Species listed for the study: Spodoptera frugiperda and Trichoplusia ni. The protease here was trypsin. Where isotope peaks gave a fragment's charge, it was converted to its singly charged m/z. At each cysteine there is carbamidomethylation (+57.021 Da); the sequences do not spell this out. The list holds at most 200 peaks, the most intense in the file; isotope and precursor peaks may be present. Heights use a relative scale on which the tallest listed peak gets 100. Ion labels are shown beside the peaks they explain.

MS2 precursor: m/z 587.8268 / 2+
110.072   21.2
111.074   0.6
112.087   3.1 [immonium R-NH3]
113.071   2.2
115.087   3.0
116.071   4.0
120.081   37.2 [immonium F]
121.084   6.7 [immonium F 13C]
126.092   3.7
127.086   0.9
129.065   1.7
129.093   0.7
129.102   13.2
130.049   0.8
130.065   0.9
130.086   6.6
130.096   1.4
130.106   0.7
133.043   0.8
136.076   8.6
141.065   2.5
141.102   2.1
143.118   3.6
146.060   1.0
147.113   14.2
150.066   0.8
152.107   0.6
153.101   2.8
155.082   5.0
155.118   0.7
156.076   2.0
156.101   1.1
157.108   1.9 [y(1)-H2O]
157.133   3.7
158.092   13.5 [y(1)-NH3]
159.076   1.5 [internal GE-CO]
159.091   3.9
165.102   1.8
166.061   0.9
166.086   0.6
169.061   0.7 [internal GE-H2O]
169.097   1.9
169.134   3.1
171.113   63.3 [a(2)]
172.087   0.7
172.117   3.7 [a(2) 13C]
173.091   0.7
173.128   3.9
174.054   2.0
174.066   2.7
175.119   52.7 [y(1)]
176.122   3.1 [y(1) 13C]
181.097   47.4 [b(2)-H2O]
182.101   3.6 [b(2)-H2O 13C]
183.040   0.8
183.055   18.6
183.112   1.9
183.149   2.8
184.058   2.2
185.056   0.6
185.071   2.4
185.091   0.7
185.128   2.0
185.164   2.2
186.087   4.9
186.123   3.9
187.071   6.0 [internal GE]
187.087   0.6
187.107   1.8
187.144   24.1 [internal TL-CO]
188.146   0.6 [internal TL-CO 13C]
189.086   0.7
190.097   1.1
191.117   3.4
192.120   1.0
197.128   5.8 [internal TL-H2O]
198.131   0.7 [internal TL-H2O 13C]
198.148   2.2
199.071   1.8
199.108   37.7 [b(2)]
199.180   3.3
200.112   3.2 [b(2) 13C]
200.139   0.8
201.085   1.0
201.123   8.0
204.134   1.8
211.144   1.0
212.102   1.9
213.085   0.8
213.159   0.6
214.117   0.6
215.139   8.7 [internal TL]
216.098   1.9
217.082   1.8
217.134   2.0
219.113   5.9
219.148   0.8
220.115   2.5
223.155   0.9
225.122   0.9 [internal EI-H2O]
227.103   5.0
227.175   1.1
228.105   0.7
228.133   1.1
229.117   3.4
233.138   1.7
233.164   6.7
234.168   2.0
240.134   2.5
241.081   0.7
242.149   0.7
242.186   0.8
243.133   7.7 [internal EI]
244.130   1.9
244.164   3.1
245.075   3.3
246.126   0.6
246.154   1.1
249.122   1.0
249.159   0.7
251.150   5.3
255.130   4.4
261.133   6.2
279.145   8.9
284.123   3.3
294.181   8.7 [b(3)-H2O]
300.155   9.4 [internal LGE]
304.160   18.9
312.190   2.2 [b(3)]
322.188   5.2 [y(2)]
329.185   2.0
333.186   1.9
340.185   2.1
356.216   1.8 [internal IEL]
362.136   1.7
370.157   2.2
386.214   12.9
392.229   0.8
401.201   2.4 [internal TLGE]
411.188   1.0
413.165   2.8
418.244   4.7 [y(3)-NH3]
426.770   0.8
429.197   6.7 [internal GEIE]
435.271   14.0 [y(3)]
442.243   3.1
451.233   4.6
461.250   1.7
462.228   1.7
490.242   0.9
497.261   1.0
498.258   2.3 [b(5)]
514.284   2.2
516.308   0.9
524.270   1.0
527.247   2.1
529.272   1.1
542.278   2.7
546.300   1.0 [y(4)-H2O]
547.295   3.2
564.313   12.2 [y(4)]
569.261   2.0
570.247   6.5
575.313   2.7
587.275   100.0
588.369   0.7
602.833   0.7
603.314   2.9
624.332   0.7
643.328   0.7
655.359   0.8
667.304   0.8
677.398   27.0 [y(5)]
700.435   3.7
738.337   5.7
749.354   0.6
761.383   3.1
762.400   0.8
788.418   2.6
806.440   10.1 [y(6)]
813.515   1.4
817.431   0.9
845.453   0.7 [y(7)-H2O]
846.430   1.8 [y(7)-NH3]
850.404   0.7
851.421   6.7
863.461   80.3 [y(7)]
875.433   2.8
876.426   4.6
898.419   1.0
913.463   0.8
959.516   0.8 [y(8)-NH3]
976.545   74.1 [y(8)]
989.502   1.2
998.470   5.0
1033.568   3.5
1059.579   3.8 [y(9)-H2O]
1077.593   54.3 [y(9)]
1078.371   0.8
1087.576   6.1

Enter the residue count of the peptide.
A total of 10 residues.

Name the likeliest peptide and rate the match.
{"PTLGEIELFR": "almost certain, 99%"}

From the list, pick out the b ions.
b2, b3 and b5.